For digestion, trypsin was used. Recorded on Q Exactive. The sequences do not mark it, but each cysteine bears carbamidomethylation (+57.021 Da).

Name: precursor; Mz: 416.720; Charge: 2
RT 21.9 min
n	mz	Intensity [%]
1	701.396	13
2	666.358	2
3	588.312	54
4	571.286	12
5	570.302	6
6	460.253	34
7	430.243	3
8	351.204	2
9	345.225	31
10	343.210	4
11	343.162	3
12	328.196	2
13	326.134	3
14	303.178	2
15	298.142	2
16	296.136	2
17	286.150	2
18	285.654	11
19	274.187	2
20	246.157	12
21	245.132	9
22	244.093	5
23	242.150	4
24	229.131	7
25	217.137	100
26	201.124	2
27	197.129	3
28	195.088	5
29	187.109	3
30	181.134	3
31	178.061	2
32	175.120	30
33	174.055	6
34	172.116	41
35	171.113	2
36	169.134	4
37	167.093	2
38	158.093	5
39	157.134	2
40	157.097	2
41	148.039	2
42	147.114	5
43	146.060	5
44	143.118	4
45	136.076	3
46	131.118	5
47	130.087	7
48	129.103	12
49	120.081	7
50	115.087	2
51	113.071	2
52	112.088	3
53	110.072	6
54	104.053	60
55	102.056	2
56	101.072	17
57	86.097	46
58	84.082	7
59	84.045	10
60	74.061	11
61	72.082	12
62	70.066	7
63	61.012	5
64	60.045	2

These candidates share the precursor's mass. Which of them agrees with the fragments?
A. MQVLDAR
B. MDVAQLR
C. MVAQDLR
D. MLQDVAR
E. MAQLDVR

Candidate D: MLQDVAR. Matched b and y ions per candidate: 4 for A, 3 for B, 3 for C, 8 for D and 4 for E.

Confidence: 0.99
Fragment ions:
175.120  y1
246.157  y2
345.225  y3
460.253  y4
588.312  y5
701.396  y6
351.204  y6²⁺
245.132  b2
158.093  y1-NH3
229.131  y2-NH3
328.196  y3-NH3
570.302  y5-H2O
571.286  y5-NH3
285.654  y5-H2O²⁺
286.150  y5-NH3²⁺
217.137  a2
143.118  int. VA-CO
171.113  int. VA
242.150  int. LQ
244.093  int. QD
343.162  int. QDV
72.082  V immonium
84.045  Q-NH3 immonium
86.097  L/I immonium
101.072  Q immonium
104.053  M immonium
112.088  R-NH3 immonium